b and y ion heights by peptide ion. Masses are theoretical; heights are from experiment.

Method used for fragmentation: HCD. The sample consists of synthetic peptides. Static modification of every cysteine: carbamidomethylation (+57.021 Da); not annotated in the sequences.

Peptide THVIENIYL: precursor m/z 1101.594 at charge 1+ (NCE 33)
- [239.114 67.0] b2+
- [295.165 1.0] y2+
- [338.182 100.0] b3+
- [451.266 24.0] b4+
- [580.309 23.0] b5+
- [694.352 43.0] b6+
- [807.436 27.0] b7+
- [970.499 4.0] b8+

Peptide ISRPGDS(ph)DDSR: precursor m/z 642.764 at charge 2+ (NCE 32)
- [175.119 5.0] y1+
- [262.151 100.0] y2+
- [357.224 24.0] b3+
- [377.178 11.0] y3+
- [492.205 6.0] y4+
- [542.706 3.0] y9++
- [586.222 4.0] y10++
- [626.326 13.0] b6+
- [659.203 5.0] y5+
- [908.351 6.0] b8+
- [928.304 10.0] y8+
- [1023.378 18.0] b9+

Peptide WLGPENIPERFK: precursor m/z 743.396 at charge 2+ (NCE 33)
- [147.113 4.0] y1+
- [294.181 3.0] y2+
- [300.171 13.0] b2+
- [357.192 6.0] b3+
- [450.282 8.0] y3+
- [516.777 1.0] y8++
- [565.304 18.0] y9++
- [579.325 5.0] y4+
- [583.287 1.0] b5+
- [593.814 57.0] y10++
- [650.356 15.0] y11++
- [670.343 1.0] b11++
- [676.378 100.0] y5+
- [697.330 2.0] b6+
- [789.462 13.0] y6+
- [810.414 3.0] b7+
- [903.505 20.0] y7+
- [1032.547 7.0] y8+
- [1129.600 19.0] y9+
- [1186.621 76.0] y10+
- [1192.611 1.0] b10+
- [1299.706 8.0] y11+

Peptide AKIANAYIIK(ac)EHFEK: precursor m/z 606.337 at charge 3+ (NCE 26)
- [147.113 10.0] y1+
- [200.139 29.0] b2+
- [276.155 2.0] y2+
- [313.223 12.0] b3+
- [366.706 2.0] b7++
- [384.261 1.0] b4+
- [423.224 7.0] y3+
- [430.219 6.0] y6++
- [486.761 11.0] y7++
- [543.303 2.0] y8++
- [560.283 10.0] y4+
- [569.341 7.0] b6+
- [624.835 9.0] y9++
- [660.353 7.0] y10++
- [689.325 15.0] y5+
- [697.893 3.0] b12++
- [717.375 20.0] y11++
- [732.404 17.0] b7+
- [752.893 59.0] y12++
- [771.427 2.0] b13++
- [809.435 100.0] y13++
- [835.949 12.0] b14++
- [845.488 15.0] b8+
- [859.431 38.0] y6+
- [958.572 5.0] b9+
- [972.515 34.0] y7+
- [1085.599 17.0] y8+
- [1248.662 8.0] y9+
- [1319.699 2.0] y10+